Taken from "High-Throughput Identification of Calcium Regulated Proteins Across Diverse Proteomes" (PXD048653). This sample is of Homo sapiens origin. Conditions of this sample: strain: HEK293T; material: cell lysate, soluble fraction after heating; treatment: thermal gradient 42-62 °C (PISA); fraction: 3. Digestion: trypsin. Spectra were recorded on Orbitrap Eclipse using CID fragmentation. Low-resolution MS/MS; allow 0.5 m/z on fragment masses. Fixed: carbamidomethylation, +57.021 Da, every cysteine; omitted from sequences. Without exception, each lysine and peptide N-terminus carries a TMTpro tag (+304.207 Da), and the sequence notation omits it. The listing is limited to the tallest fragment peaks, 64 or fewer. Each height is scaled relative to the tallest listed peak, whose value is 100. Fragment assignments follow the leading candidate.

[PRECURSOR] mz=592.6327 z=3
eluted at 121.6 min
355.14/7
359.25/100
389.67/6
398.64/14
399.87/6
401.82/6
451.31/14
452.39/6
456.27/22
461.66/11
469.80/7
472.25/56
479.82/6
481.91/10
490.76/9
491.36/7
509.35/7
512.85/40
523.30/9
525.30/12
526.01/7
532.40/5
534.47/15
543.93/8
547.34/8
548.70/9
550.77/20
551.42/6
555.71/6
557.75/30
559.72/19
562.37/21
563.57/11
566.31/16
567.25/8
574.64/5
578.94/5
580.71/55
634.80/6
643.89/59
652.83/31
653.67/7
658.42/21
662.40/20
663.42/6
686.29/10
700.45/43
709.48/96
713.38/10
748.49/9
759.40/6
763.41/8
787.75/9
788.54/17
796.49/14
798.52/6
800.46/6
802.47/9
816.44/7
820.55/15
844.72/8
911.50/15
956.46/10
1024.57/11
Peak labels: 359.25 y3 | 472.25 y4 | 662.40 y5 | 763.41 y6 | 820.55 y7 | 490.76 y8(2+) | 491.36 b1 | 562.37 b2 | 796.49 b4 | 956.46 b5 | 557.75 b7(2+) | 652.83 b8(2+) | 802.47 y7-18 | 481.91 y8-18(2+) | 525.30 y9-18(2+) | 700.45 b9-18(2+) | 534.47 y9(2+) or a2 | 709.48 b3 or b9(2+) | 663.42 y5+i
Call: WAFSCGTW(kyn)LPSR (probable)
Modified residues: oxidation to kynurenine on W8; Formula: C75[13C]7H119N19[15N]2O21S; Theoretical neutral mass: 1774.8786 Da; Mass error: -1.3 ppm; Intensity explained: 48%; Bond coverage: 8 of 11; Order not shown by the fragments: F3-S4, P10-R12